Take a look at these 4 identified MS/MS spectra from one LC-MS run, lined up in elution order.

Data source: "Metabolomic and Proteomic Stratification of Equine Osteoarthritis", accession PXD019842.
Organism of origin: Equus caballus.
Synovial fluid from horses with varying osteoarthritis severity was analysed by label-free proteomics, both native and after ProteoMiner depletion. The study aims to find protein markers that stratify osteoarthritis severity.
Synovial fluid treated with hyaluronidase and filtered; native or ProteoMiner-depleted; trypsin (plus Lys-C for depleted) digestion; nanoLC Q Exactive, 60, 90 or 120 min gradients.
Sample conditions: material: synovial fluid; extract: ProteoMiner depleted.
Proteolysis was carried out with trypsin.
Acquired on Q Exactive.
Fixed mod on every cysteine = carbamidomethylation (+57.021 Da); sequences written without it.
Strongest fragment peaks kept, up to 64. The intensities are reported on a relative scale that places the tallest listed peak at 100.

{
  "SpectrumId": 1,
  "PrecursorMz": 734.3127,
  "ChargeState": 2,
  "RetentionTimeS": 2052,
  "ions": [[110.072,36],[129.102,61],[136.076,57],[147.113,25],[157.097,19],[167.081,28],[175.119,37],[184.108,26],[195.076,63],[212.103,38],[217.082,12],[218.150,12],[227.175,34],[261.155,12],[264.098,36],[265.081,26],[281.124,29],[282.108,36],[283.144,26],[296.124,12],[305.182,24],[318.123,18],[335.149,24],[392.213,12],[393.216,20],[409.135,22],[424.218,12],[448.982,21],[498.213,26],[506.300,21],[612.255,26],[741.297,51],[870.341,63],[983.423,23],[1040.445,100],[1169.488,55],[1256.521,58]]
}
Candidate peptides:
- NPSEGLEENYCR [near certain, 99%]
Fragment ions: 175.119 [y1+], 335.149 [y2+], 498.213 [y3+], 612.255 [y4+], 741.297 [y5+], 870.341 [y6+], 983.423 [y7+], 1040.445 [y8+], 1169.488 [y9+], 1256.521 [y10+], 212.103 [b2+], 318.123 [y2-NH3+], 195.076 [b2-NH3+], 281.124 [b3-H2O+], 282.108 [b3-NH3+], 184.108 [a2+], 217.082 [internal-SE], 136.076 [imm Y]

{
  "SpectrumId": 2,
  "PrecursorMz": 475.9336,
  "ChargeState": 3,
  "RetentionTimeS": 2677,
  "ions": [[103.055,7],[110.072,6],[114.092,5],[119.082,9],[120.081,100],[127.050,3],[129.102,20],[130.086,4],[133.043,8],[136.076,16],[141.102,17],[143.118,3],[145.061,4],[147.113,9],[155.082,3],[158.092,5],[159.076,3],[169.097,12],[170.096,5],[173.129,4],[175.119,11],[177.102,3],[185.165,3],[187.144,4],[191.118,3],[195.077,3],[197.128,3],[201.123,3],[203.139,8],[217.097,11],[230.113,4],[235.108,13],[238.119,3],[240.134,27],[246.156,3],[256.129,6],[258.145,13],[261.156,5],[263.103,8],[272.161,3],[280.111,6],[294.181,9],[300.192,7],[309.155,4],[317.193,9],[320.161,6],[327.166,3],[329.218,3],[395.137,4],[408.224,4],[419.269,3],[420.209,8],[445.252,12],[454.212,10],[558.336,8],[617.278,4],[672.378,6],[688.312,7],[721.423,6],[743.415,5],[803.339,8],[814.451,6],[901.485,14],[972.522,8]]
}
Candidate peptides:
- GSLVPASAANLQAAR [near certain, 99%]
Fragment ions: 175.119 [y1+], 246.156 [y2+], 317.193 [y3+], 445.252 [y4+], 558.336 [y5+], 672.378 [y6+], 743.415 [y7+], 814.451 [y8+], 901.485 [y9+], 972.522 [y10+], 145.061 [b2+], 258.145 [b3+], 158.092 [y1-NH3+], 127.050 [b2-H2O+], 240.134 [b3-H2O+], 230.113 [internal-ASA], 238.119 [internal-PAS-H2O], 256.129 [internal-PAS], 300.192 [internal-SLV], 327.166 [internal-PASA]
Probably mixed in: FDAYCFK [z=2] - 147.113 [y1+], 263.103 [b2+], 294.181 [y2+], 454.212 [y3+], 617.278 [y4+], 688.312 [y5+], 803.339 [y6+]

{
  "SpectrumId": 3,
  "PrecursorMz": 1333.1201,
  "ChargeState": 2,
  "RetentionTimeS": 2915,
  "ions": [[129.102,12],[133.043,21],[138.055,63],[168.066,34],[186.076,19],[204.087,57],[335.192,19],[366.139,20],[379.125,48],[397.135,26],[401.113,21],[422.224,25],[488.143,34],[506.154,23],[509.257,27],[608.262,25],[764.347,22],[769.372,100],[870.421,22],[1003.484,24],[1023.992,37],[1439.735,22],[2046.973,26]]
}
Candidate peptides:
- EECSIPVCGGHGVTAQLTPYSSSTK [very likely, 90%]
Fragment ions: 335.192 [y3+], 422.224 [y4+], 509.257 [y5+], 769.372 [y7+], 870.421 [y8+], 1439.735 [y14+], 2046.973 [y20+], 1023.992 [y20++], 506.154 [b4+], 129.102 [y1-H2O+], 401.113 [b3-H2O+], 488.143 [b4-H2O+], 608.262 [internal-PVCGGH], 133.043 [imm C(cam)]

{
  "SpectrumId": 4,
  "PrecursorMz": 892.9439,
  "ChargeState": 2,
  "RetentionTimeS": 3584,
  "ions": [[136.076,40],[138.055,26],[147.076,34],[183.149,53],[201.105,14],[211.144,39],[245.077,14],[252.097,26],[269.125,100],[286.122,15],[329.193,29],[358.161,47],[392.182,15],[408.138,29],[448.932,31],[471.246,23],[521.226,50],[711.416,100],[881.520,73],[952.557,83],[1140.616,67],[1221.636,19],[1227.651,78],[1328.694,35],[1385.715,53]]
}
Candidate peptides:
- NGPMGTSGMAGLP[Oxidation]GLVGPR [near certain, 99%]
Fragment ions: 329.193 [y3+], 711.416 [y7+], 881.520 [y9+], 952.557 [y10+], 1140.616 [y12+], 1227.651 [y13+], 1328.694 [y14+], 1385.715 [y15+], 269.125 [b3+], 252.097 [b3-NH3+], 286.122 [internal-GPM]